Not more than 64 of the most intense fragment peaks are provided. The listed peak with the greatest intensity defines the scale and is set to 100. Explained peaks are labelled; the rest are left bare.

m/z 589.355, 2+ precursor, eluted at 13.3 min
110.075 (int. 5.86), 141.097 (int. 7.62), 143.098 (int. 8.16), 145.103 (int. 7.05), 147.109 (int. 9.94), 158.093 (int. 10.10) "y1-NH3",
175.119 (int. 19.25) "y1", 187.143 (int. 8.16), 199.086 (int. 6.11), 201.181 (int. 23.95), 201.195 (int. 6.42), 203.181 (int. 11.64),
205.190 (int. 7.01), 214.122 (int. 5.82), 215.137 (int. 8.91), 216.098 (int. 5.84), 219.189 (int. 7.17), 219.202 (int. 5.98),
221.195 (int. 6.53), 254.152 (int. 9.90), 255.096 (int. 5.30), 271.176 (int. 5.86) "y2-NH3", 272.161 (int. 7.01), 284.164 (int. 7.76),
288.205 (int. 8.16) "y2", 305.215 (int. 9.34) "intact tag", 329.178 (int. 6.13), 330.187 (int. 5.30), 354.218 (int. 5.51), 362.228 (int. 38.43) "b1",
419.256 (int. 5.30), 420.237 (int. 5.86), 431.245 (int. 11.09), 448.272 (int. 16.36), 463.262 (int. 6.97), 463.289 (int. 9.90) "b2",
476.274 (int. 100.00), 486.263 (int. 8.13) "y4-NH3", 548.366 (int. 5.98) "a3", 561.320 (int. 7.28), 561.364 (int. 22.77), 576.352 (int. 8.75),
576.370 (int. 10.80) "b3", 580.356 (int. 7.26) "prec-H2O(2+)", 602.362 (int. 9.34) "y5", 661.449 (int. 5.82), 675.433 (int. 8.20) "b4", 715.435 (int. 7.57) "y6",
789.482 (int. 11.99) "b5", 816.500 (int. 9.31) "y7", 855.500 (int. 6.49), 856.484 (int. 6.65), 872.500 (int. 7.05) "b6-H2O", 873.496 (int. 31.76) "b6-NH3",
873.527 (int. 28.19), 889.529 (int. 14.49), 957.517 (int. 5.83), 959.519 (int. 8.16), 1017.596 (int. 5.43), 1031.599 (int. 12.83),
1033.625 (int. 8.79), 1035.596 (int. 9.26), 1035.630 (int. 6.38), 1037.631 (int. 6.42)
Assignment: (+304.21)-GTLVNTLR
Probability: 99%
Not ruled out: none
Modifications: an iTRAQ 8-plex tag on the N-terminus
Elemental formula: C44[13C]7H92N15[15N]O15
Monoisotopic mass: 1176.7133 Da
Explained intensity: 30%
Backbone bonds with an ion: 7 of 7
From protein: Long-chain-fatty-acid--CoA ligase ACSBG1 (Acsbg1, Q924N5)
Organism: Rattus norvegicus
Stretches of unproven order: none

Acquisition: Sampled organism(s): Rattus norvegicus. The sample: strain: Sprague-Dawley; material: whole brain tissue; time: 24 h after surgery; mixed groups: cecal ligation and puncture sepsis and sham surgery. Proteolysis was carried out with trypsin. Run on TripleTOF 5600.